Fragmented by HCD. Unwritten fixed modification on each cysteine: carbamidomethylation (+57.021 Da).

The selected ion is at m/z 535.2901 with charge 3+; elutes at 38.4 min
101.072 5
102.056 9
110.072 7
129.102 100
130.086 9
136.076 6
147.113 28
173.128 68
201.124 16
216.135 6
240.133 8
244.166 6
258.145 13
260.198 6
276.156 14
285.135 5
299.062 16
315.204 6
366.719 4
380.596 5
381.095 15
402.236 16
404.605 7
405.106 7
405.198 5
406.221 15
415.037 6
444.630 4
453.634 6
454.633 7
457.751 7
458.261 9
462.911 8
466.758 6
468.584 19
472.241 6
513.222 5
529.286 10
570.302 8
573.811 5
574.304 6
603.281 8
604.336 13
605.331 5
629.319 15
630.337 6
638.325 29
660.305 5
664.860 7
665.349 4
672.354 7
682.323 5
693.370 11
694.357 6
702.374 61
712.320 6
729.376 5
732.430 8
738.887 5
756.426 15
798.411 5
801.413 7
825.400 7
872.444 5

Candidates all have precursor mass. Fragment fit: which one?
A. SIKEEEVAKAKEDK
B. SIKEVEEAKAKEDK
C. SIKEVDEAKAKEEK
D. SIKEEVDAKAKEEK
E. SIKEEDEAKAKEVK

(C)

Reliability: near certain, 99%
Fragment matches: y1 at 147.113; y2 at 276.156; y3 at 405.198; y5 at 604.336; y6 at 732.430; y6²⁺ at 366.719; y7²⁺ at 402.236; y8²⁺ at 466.758; y10²⁺ at 573.811; y11²⁺ at 638.325; y12²⁺ at 702.374; y12³⁺ at 468.584; b2 at 201.124; b4 at 458.261; b6 at 672.354; b7 at 801.413; b8 at 872.444; b12²⁺ at 664.860; b13²⁺ at 729.376; y1-H2O at 129.102; y1-NH3 at 130.086; y2-H2O at 258.145; y8-H2O²⁺ at 457.751; y11-H2O²⁺ at 629.319; y12-H2O²⁺ at 693.370; a2 at 173.128; precursor-H2O³⁺ at 529.286; int KEVD at 472.241; imm(E) at 102.056